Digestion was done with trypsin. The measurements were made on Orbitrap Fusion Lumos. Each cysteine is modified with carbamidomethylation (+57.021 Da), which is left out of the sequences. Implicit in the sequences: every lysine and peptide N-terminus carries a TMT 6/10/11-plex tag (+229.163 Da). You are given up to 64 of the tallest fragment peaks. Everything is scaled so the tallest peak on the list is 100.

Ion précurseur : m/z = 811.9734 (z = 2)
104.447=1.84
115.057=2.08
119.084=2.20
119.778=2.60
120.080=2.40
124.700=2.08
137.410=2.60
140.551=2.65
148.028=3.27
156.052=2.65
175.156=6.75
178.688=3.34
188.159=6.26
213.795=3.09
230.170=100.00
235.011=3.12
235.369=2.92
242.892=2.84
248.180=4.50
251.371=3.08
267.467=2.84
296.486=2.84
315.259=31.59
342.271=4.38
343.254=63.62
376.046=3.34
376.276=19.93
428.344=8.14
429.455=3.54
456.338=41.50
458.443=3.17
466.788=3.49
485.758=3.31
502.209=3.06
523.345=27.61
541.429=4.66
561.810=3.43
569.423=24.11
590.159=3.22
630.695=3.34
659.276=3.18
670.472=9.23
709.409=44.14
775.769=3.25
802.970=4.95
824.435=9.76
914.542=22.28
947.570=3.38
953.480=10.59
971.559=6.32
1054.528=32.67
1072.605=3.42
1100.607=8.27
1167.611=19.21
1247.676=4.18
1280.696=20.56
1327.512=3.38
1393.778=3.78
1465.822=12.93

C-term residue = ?
Lysine, written K.

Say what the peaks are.
376.28 -> y1 +K, 523.35 -> y2 +F, 709.41 -> y4 +GE, 824.44 -> y5 +D, 953.48 -> y6 +E, 1054.53 -> y7 +T, 1167.61 -> y8 +I, 1280.70 -> y9 +I, 343.25 -> b1 +I, 456.34 -> b2 +I, 569.42 -> b3 +I, 670.47 -> b4 +T, 914.54 -> b6 +ED, 971.56 -> b7 +G, 1100.61 -> b8 +E, 1247.68 -> b9 +F, 315.26 -> a1, 428.34 -> a2, 541.43 -> a3, 1072.61 -> a8, 802.97 -> parent-H2O^2, 120.08 -> immonium F, 230.17 -> intact tag

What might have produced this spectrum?
IIITEDGEFK
Certainty: confident

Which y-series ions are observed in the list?
y1, y2, y4, y5, y6, y7, y8 and y9.

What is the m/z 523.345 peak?
m/z: 523.345 | Ion: y2 | Description: the last 2 residues (FK), charge 1+

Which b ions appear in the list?
b1, b2, b3, b4, b6, b7, b8 and b9.